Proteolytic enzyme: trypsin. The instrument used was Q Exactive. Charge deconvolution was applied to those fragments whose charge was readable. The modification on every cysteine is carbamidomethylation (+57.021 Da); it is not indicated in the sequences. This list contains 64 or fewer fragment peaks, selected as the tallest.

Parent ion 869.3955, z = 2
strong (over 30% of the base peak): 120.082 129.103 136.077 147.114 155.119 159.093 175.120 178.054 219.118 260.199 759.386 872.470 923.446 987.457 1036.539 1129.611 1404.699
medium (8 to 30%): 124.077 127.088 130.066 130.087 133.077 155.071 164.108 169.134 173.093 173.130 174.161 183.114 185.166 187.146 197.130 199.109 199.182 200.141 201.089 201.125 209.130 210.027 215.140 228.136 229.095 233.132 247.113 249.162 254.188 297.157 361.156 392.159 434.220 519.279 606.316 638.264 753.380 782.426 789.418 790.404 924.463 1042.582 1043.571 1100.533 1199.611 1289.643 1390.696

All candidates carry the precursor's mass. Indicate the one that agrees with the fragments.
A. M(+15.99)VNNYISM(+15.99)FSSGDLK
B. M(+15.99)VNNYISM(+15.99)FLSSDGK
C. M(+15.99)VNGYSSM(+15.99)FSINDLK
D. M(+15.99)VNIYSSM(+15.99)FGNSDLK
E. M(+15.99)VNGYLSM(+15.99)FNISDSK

A
Ion types: b and y; matched: 10 for A, 8 for B, 4 for C, 4 for D and 3 for E.

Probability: 99%
Peak identities: 120.082 is immonium F; 129.103 is y1-H2O; 130.087 is y1-NH3; 136.077 is immonium Y; 147.114 is y1; 183.114 is b2-CH4SO; 219.118 is a2; 247.113 is b2; 260.199 is y2; 297.157 is b3-CH4SO; 361.156 is b3; 392.159 is int NNY; 519.279 is y5; 606.316 is y6; 638.264 is b5; 753.380 is y7; 923.446 is y9-CH4SO; 987.457 is y9; 1036.539 is y10-CH4SO; 1100.533 is y10